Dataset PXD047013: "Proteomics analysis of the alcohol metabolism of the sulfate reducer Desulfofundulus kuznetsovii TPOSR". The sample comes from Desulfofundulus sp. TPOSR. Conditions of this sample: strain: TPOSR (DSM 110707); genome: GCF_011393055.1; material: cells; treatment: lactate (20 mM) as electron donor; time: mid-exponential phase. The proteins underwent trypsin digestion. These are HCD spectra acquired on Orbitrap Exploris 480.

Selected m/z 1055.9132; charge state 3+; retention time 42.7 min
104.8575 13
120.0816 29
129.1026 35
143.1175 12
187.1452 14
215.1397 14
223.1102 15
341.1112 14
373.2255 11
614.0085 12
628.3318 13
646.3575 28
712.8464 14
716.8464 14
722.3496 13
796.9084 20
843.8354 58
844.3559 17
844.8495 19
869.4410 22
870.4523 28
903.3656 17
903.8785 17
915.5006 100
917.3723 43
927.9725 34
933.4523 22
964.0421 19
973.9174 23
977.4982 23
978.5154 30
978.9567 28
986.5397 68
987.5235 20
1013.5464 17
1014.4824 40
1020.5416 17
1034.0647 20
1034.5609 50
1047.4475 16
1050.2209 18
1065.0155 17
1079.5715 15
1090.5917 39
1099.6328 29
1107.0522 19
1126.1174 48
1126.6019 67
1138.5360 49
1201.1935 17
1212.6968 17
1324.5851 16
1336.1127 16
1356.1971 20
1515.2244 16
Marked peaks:
- y6, 646.3575
- y9, 915.5006
- y10, 986.5397
- y11, 1099.6328
- y12, 1212.6968
- b2, 215.1397
- b14^2, 870.4523
- b15^2, 927.9725
- b16^2, 977.4982
- b17^2, 1034.0647
- b18^2, 1090.5917
- b19^2, 1126.1174
- y1-H2O, 129.1026
- a2, 187.1452
- p-NH3^3, 1050.2209
- F immonium, 120.0816
Potential peptides:
#1 TLIKQDFDRAFEKFDVLLAPTAPSPAFK (90%)
Modified residues: none | Chemical formula: C149H229N35O41 | Monoisotopic mass: 3164.6910 Da | Precursor error: +8.4 ppm | Explained intensity: 38% | Bonds covered: 8 of 27 | Order not fixed by the main ion series: T1-L2, I3-F14, P20-A22, P23-K28